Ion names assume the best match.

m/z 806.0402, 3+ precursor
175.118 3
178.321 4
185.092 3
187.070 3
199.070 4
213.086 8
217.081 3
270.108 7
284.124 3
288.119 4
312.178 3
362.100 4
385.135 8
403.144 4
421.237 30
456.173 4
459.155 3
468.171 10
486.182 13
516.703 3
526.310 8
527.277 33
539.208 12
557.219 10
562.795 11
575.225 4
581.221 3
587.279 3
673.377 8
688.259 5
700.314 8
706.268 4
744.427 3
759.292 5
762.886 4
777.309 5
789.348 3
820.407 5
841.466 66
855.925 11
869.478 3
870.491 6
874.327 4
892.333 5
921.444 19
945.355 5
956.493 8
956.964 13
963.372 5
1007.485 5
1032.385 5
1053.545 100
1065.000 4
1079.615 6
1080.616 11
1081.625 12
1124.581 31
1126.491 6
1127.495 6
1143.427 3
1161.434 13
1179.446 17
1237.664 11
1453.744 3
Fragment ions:
mz,ion
175.118,y1
185.092,internal PD-CO
187.070,b2
199.070,internal TD-H2O
213.086,internal PD
217.081,internal TD
270.108,b3-H2O
284.124,internal APD
288.119,b3
312.178,y2
385.135,b4-H2O
403.144,b4
421.237,y7++
486.182,b5-H2O
526.310,y4
527.277,y9++
557.219,b6-H2O
562.795,y10++
575.225,b6
673.377,y5
688.259,b7-H2O
706.268,b7
759.292,b8-H2O
762.886,y14++
777.309,b8
820.407,y15++
841.466,y7
855.925,y16++
874.327,b9-H2O
892.333,b9
921.444,y17++
945.355,b10-H2O
956.493,y8
956.964,y18++
963.372,b10
1007.485,y19++
1032.385,b11-H2O
1053.545,y9
1065.000,y20++
1124.581,y10
1161.434,b12-H2O
1179.446,b12
1237.664,y11
1453.744,y13
Best match: EGTDTAMADASEIAPDPAFTLHR 99%
Theoretical neutral mass: 2415.1013 Da
Cleavages seen: 18 of 22
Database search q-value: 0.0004
Stretches of unproven order: E1-G2, S11-E12, P17-A18, T20-L21

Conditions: The study's record names Yarrowia lipolytica and Rhodotorula toruloides. Sample details: strain: IFO0880; material: cells; method: label-free data-dependent acquisition, Orbitrap Fusion Lumos. The digestion used trypsin. Fragmentation: HCD.